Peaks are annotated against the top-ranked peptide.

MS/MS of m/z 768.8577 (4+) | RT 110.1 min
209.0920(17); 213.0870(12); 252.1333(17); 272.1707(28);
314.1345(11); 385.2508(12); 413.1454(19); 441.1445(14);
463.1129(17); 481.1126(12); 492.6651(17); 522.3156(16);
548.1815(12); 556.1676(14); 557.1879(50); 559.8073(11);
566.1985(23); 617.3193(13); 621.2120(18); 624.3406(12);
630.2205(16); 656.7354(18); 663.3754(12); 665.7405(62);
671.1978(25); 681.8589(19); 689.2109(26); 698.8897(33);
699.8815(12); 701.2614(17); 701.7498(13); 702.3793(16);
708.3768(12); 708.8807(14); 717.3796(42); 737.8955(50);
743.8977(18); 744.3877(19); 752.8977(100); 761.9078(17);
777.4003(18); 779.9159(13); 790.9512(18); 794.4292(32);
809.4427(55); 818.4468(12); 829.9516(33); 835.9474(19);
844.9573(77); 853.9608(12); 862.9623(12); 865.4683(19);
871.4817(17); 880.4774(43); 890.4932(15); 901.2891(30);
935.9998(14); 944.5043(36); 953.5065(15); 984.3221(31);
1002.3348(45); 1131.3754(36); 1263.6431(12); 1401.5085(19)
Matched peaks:
y2+: 272.17
y3+: 385.25
y4+: 522.32
y10++: 708.88
y11++: 744.39
y12++: 779.92
b6+: 689.21
b8+: 901.29
b9+: 1002.33
b10+: 1131.38
b13+: 1401.51
y10-H2O++: 699.88
y14-H2O++: 862.96
b2-H2O+: 209.09
b4-H2O+: 441.14
b5-H2O+: 556.17
b6-H2O+: 671.20
b9-H2O+: 984.32
int(PDT): 314.13
int(AC[+58.0055]DD): 463.11
Best hit: EPAC[+58.0055]DDPDTEQAALAAVDYINK[+162.0528]HLPR
Reliability: 35%
Competing matches: something else 65%

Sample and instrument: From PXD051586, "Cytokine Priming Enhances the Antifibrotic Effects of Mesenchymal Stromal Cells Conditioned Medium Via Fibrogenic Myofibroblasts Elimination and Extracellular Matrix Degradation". Organism(s): Homo sapiens. Experimental condition: strain: adipose-derived mesenchymal stromal cells; material: conditioned medium; treatment: none (resting); extract: proteins retained on 3 kDa filter. The peptides result from digestion with trypsin. Tandem mass spectra were obtained on Orbitrap Fusion.